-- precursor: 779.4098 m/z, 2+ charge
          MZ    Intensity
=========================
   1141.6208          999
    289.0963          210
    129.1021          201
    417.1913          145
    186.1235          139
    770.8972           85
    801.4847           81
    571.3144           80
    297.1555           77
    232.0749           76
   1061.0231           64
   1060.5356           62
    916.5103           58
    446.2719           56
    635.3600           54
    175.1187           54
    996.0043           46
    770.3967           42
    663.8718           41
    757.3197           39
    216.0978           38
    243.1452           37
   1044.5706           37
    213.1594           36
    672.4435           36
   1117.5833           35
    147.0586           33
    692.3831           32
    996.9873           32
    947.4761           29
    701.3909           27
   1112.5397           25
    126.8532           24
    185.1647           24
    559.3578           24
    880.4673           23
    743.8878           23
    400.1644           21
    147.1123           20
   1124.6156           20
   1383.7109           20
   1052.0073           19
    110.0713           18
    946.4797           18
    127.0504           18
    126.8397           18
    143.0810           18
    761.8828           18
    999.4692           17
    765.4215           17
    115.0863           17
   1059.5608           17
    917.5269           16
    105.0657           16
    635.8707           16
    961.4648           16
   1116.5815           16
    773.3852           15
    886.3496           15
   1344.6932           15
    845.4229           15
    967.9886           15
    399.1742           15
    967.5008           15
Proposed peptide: C[Propionamide]GGKPQDELISAIR
ID confidence: probable
PTMs: propionamide on C1 | Chemical formula: C65H112N20O22S | Theoretical neutral mass: 1556.7981 Da | Bonds covered: 11 of 13 | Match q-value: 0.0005
What each peak is:
147.0586 → a1
175.1187 → y1
186.1235 → internal-GK
232.0749 → b2
243.1452 → internal-GGK
289.0963 → b3
400.1644 → b4-NH3
417.1913 → b4
446.2719 → y4
559.3578 → y5
571.3144 → y10^2
635.3600 → y11^2
663.8718 → y12^2
672.4435 → y6
692.3831 → y13^2
770.3967 → parent-H2O^2
770.8972 → parent-NH3^2
801.4847 → y7
916.5103 → y8
1044.5706 → y9
1112.5397 → b10
1141.6208 → y10

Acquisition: Source organism: Akkermansia muciniphila ATCC BAA-835. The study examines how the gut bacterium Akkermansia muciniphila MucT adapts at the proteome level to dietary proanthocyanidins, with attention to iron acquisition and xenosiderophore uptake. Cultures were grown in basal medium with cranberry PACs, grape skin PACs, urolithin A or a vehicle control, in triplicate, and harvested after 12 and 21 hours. Sample details: strain: MucT (ATCC BAA-835); material: cells; medium: basal medium; treatment: vehicle control; time: 21 h. The protein sample was treated with trypsin for digestion. Instrument and fragmentation method: Orbitrap Exploris 480, HCD.